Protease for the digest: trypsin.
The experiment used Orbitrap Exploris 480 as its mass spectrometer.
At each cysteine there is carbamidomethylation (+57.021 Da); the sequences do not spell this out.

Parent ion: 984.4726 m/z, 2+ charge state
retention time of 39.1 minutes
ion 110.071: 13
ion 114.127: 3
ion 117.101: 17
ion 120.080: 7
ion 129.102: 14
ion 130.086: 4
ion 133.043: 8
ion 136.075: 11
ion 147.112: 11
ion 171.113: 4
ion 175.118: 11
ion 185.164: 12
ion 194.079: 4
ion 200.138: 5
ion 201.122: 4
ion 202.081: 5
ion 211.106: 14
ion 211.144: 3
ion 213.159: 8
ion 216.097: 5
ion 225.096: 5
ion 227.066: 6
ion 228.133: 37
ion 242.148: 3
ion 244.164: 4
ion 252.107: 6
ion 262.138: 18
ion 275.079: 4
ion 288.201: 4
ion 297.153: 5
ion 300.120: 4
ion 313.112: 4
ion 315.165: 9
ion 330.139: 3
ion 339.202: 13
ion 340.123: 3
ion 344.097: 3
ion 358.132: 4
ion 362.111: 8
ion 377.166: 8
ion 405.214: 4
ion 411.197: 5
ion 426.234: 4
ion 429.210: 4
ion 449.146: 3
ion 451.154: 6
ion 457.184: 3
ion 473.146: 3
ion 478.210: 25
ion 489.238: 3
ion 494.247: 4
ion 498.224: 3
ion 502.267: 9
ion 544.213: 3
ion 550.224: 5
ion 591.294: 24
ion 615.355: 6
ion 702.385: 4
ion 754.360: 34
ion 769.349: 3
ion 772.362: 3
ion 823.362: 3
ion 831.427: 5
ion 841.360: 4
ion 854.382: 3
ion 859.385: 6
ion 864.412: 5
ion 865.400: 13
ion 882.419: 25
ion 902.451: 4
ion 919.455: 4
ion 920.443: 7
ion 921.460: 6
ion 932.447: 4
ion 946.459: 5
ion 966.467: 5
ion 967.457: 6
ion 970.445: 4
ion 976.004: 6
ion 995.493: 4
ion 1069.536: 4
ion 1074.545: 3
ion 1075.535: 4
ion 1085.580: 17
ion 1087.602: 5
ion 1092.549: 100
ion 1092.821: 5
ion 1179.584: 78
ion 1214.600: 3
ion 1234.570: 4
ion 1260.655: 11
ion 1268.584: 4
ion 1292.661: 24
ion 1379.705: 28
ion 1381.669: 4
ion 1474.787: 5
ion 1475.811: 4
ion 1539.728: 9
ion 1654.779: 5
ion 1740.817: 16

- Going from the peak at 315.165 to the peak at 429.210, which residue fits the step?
  It works out to 114.045, which fits asparagine (N) (residue mass 114.043).

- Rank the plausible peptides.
  VQSNCSLSPIQYLTDDK (0.99)

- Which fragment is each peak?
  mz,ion
129.102,y1-H2O
130.086,y1-NH3
133.043,imm. C(cam)
136.075,imm. Y
147.112,y1
200.138,a2
201.122,internal SL
202.081,internal SN
211.106,b2-NH3
211.144,internal PI
216.097,internal QS
228.133,b2
242.148,internal IQ
262.138,y2
275.079,internal NC
297.153,b3-H2O
315.165,b3
330.139,internal QSN
339.202,internal PIQ
362.111,internal SNC
377.166,y3
405.214,internal IQY
411.197,b4-H2O
426.234,internal SPIQ
429.210,b4
449.146,internal SNCS
478.210,y4
502.267,internal PIQY
591.294,y5
754.360,y6
864.412,y7-H2O
865.400,y7-NH3
882.419,y7
995.493,y8
1074.545,y9-H2O
1075.535,y9-NH3
1092.549,y9
1179.584,y10
1292.661,y11
1379.705,y12
1539.728,y13
1740.817,y15

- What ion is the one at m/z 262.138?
  The identity of the m/z 262.138 peak is y2: the last 2 residues (DK), charge 1+.

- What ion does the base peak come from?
  The peak at m/z 1092.549 belongs to y9, i.e. the last 9 residues (PIQYLTDDK), charge 1+.